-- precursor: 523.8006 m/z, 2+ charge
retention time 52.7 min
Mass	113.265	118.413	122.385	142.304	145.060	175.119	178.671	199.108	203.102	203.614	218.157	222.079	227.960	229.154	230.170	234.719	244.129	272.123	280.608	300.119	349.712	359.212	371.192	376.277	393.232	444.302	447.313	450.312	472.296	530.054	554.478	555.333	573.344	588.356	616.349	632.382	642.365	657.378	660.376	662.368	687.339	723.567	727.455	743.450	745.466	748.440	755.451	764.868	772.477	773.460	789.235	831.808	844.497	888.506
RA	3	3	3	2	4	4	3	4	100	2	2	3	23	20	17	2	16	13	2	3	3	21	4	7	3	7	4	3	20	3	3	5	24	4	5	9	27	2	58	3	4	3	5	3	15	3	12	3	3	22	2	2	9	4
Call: (tmt)-EITSLAPS [near certain]
Mods: a TMT 6/10/11-plex tag on the N-terminus; Precursor mass error: +0.8 ppm; Intensity explained: 65%; Bonds covered: 6 of 7; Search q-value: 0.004; Termini: one end was not made by the enzyme
Peak annotations: {"y2": 203.102, "cleaved tag": 230.170, "b1": 359.212, "a2": 444.302, "b2": 472.296, "b3-H2O": 555.333, "b3": 573.344, "a4": 632.382, "b4-H2O": 642.365, "b4": 660.376, "a5": 745.466, "b5-H2O": 755.451, "b5": 773.460, "b6": 844.497}

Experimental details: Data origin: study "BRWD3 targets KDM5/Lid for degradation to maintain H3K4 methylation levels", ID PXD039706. The origin of the sample is Drosophila melanogaster. Sample conditions: material: embryos; time: 18-24 h after egg laying; extract: anti-HA immunoprecipitation; mixed conditions: BRWD3-HA IP and Oregon-R control IP, 3 replicates each. Enzyme: trypsin. The spectra come from Orbitrap Fusion, and fragmentation was by HCD.